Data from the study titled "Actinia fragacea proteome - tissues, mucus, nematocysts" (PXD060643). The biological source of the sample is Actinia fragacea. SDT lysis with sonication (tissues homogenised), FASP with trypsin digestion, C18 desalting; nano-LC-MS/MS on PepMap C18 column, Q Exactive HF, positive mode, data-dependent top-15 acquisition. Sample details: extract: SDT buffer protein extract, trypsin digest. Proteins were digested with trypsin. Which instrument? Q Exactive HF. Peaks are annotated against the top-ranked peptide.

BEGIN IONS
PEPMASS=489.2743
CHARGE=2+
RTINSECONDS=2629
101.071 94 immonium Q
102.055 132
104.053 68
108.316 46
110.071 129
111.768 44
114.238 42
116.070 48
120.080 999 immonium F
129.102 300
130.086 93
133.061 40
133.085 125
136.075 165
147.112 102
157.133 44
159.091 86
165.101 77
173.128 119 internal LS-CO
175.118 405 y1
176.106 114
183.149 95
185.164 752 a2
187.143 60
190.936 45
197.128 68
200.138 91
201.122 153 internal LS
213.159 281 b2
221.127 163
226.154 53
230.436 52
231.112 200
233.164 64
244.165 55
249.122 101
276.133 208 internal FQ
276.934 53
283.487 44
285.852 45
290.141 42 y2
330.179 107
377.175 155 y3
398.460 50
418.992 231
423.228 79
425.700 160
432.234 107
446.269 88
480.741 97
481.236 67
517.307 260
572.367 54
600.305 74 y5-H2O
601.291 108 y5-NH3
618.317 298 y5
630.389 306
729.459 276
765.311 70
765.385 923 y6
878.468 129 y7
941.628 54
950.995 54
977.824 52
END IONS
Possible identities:
1) VLFQLSDR - firm
Modified residues: none
Theoretical neutral mass: 976.5342 Da
Matched intensity: 49%
Bonds covered: 6 of 7
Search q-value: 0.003
Order not shown by the fragments: Q4-L5